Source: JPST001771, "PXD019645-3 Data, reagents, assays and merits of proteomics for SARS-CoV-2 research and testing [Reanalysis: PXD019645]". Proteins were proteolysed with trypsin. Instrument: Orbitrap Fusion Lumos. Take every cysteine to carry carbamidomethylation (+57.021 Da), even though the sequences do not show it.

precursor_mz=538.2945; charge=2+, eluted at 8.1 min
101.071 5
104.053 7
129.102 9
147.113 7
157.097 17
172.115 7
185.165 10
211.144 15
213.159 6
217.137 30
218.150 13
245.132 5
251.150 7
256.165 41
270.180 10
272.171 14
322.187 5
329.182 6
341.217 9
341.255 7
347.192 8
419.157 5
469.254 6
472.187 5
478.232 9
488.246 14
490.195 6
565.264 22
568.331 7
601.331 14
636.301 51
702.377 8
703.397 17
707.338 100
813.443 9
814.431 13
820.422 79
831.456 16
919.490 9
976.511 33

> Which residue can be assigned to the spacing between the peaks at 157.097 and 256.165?
The gap amounts to 99.068; the matching residue is valine (V) at residue mass 99.068.

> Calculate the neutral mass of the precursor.
It is 1074.574 Da, since (m/z − 1.00728) × 2 gives that value.

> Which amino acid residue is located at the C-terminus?
K (lysine).

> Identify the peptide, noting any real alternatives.
VGVLAASMEAK - 99%

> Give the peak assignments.
104.053 [Imm-M] | 129.102 [a2] | 147.113 [y1] | 157.097 [b2] | 185.165 [internal-VL-CO] | 213.159 [internal-VL] | 218.150 [y2] | 256.165 [b3] | 270.180 [internal-GVL] | 329.182 [y3-H2O] | 341.217 [internal-GVLA] | 347.192 [y3] | 419.157 [internal-ASME] | 478.232 [y4] | 565.264 [y5] | 636.301 [y6] | 707.338 [y7] | 820.422 [y8] | 919.490 [y9] | 976.511 [y10]

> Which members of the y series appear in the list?
y1, y2, y3, y4, y5, y6, y7, y8, y9 and y10.

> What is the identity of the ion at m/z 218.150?
The peak at m/z 218.150 comes from y2, that is, the last 2 residues (AK), charge 1+.